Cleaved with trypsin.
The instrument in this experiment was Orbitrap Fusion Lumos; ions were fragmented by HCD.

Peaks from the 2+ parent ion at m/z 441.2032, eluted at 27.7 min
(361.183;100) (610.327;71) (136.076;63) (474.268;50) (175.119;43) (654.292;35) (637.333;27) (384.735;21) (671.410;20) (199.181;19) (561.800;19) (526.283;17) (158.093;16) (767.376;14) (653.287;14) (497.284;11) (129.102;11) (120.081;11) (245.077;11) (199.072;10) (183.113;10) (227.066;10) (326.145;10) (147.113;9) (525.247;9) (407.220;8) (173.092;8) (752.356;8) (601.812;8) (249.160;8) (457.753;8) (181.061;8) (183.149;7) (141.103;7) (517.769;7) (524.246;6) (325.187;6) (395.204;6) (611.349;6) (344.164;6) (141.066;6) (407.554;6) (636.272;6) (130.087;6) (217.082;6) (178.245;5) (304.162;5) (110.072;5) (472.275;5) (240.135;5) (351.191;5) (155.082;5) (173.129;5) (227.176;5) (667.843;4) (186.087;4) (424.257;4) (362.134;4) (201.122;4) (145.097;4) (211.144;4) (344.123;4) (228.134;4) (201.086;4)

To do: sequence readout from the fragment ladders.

With a charge of 2+, the precursor at m/z 441.2032 amounts to 880.392 Da as a neutral molecule.

y ladder (C-terminus first), start = water + proton (19.018):
y1 175.119: +156.101 = R
y2 304.162: +129.043 = E
y3 361.183: +57.021 = G
y4 474.268: +113.085 = L/I
y5 637.333: +163.065 = Y
y6 752.356: +115.023 = D
Beyond the last y ion, up to the whole peptide (MH+): 129.04 = E

Matched to EDYLGER, 880.393 Da calc. The steps do not tell L from I, so the letters chosen there are not shown by the ladders.

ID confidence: very strong
Fragment assignments:
ion	m/z
imm Y	136.076
y1-NH3	158.093
y1	175.119
a2	217.082
b2-H2O	227.066
b2	245.077
y2	304.162
y3	361.183
y4	474.268
y5	637.333
y6	752.356